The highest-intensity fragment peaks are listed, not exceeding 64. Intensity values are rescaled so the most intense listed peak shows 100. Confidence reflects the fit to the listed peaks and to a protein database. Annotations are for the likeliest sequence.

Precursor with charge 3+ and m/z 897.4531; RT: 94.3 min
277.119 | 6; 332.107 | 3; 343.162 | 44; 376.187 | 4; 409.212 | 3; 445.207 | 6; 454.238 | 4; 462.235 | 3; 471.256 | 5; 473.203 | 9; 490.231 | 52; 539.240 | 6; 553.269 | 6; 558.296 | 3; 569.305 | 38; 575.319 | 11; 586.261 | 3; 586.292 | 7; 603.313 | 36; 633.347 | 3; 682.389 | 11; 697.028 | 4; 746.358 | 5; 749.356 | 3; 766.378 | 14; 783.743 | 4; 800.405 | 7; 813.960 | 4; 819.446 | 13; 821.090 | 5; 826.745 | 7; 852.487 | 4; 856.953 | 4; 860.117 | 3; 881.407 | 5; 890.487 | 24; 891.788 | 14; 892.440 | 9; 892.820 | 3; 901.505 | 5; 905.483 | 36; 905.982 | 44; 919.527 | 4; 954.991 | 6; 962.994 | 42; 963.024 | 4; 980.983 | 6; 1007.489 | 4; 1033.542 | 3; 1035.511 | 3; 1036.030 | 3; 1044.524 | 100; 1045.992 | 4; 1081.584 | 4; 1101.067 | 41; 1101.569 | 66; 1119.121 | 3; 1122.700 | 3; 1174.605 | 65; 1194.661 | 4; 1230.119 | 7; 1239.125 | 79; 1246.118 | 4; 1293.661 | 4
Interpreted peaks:
569.305: y5
682.389: y6 +I
819.446: y7 +H
1081.584: y9 +YV
1194.661: y10 +L
800.405: y13^2 +EEF
856.953: y14^2 +L
905.483: y15^2 +P
962.994: y16^2 +D
1044.524: y17^2 +Y
1101.067: y18^2 +I
1174.605: y19^2 +F
1239.125: y20^2 +E
343.162: b3 +NVE
490.231: b4 +F
603.313: b5 +I
766.378: b6 +Y
881.407: b7 +D
454.238: y4-18
1035.511: y17-18^2
1230.119: y20-18^2
473.203: b4-17
586.292: b5-17
749.356: b6-17
462.235: a4
575.319: a5
891.788: precursor-17^3
277.119: int. EF
376.187: int. VEF
553.269: int. EFIY
905.982: y15^2+i
1101.569: y18^2+i
Peptide: NVEFIYDPLEEFLYVHIPHTSK (prob. 99%)
Modified residues: none | Molecular formula: C128H184N28O36 | Calculated monoisotopic mass: 2689.3428 Da | Explained intensity: 83% | Cleavages seen: 13 of 21 | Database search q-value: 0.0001 | Observed mass: 2689.337 Da | Order taken from the database: N1-V2, E10-F12, Y14-V15, P18-K22

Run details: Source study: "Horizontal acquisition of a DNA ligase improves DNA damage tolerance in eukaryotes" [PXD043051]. The sample was obtained from Adineta vaga. The protease used was trypsin. Mass spectrometer: timsTOF Pro.